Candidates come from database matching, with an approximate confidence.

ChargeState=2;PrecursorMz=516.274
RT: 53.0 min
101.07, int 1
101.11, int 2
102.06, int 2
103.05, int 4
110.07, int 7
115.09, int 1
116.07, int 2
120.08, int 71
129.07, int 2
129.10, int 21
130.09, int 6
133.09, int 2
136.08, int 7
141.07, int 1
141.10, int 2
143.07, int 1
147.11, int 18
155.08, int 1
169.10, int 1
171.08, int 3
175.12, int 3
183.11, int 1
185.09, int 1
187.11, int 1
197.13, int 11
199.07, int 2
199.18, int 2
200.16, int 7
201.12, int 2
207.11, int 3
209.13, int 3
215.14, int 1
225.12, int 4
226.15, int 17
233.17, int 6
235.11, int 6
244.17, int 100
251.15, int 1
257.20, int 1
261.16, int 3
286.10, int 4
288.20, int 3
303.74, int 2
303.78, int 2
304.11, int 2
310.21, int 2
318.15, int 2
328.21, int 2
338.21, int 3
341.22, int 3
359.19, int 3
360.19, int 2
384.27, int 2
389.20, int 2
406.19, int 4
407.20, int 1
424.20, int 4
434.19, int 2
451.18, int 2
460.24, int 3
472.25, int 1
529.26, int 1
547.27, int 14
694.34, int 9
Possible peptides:
1. [Gln->pyro-Glu]-QLLFSTDPK [99%]
Backbone bonds with an ion: 7 of 8 | Measured neutral mass: 1030.533 Da | Order not shown by the fragments: Q1-L2
Fragment annotation:
101.07, int 1 immonium Q
101.11, int 2 immonium K
102.06, int 2 unassigned
103.05, int 4 unassigned
110.07, int 7 unassigned
115.09, int 1 unassigned
116.07, int 2 unassigned
120.08, int 71 immonium F
129.07, int 2 unassigned
129.10, int 21 y1-18
130.09, int 6 y1-17
133.09, int 2 unassigned
136.08, int 7 unassigned
141.07, int 1 unassigned
141.10, int 2 unassigned
143.07, int 1 unassigned
147.11, int 18 y1
155.08, int 1 unassigned
169.10, int 1 unassigned
171.08, int 3 unassigned
175.12, int 3 unassigned
183.11, int 1 unassigned
185.09, int 1 unassigned
187.11, int 1 unassigned
197.13, int 11 a2
199.07, int 2 unassigned
199.18, int 2 unassigned
200.16, int 7 unassigned
201.12, int 2 unassigned
207.11, int 3 b2-18
209.13, int 3 unassigned
215.14, int 1 unassigned
225.12, int 4 b2
226.15, int 17 y2-18
233.17, int 6 int. LF-28
235.11, int 6 int. FS
244.17, int 100 y2
251.15, int 1 unassigned
257.20, int 1 unassigned
261.16, int 3 int. LF
286.10, int 4 int. STD-18
288.20, int 3 unassigned
303.74, int 2 unassigned
303.78, int 2 unassigned
304.11, int 2 int. STD
310.21, int 2 a3
318.15, int 2 unassigned
328.21, int 2 unassigned
338.21, int 3 b3
341.22, int 3 unassigned
359.19, int 3 y3
360.19, int 2 unassigned
384.27, int 2 unassigned
389.20, int 2 unassigned
406.19, int 4 unassigned
407.20, int 1 unassigned
424.20, int 4 unassigned
434.19, int 2 unassigned
451.18, int 2 int. FSTD
460.24, int 3 y4
472.25, int 1 unassigned
529.26, int 1 y5-18
547.27, int 14 y5
694.34, int 9 y6

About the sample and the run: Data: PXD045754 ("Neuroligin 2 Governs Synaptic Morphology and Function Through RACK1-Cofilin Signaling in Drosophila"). The origin of the sample is Drosophila melanogaster. Sample details: extract: affinity pull-down. The protease used was trypsin. MS/MS on Q Exactive, fragmentation by HCD.